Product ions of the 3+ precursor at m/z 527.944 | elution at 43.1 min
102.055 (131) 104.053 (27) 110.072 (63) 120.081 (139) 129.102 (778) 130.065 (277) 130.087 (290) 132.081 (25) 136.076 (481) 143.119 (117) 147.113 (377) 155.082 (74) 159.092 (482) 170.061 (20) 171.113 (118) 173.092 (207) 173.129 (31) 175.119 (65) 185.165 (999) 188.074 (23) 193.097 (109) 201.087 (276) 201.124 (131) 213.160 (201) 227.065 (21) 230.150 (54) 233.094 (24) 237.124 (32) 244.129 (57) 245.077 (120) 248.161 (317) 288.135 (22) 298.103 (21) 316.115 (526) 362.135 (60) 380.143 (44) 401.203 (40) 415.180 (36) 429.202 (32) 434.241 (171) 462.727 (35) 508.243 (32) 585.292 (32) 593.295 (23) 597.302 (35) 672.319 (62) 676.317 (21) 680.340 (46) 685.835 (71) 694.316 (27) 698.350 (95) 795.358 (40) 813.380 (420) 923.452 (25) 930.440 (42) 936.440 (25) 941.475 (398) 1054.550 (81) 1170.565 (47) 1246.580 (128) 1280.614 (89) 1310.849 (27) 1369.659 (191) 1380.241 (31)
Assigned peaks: 147.113 y1 +K; 248.161 y2 +T; 434.241 y3 +W; 597.302 y4 +Y; 698.350 y5 +T; 813.380 y6 +D; 941.475 y7 +K; 1054.550 y8 +I; 585.292 y9^2 +D; 1369.659 y11 +AE; 213.160 b2 +LV; 129.102 y1-H2O; 130.087 y1-NH3; 230.150 y2-H2O; 680.340 y5-H2O; 795.358 y6-H2O; 923.452 y7-H2O; 462.727 y7-NH3^2; 1280.614 y10-H2O; 185.165 a2; 143.119 int VA-CO; 171.113 int VA; 173.092 int AE-CO; 201.087 int AE; 227.065 int ED-H2O; 244.129 int KD; 245.077 int ED; 288.135 int WT; 298.103 int AED-H2O; 316.115 int AED; 362.135 int DTY-H2O; 380.143 int DTY; 415.180 int VAED; 508.243 int KDTY; 102.055 immonium E; 136.076 immonium Y; 159.092 immonium W
Potential peptides:
1) LVAEDIKDTYWTK | firm, 99%
Molecular formula: C73H112N16O23; Monoisotopic mass: 1580.8086 Da; Matched intensity: 82%; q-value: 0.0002; Source protein: Iron ABC transporter substrate-binding protein (TPE_0289, S5ZRV8); Neutral mass: 1580.810 Da; Stretches of unproven order: L1-V2, A3-E4

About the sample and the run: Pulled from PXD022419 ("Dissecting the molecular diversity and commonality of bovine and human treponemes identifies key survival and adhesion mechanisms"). Conditions of this sample: organism: Treponema pedis; material: cell pellet. Peptides were generated by digestion with trypsin. The measurements were made on Q Exactive.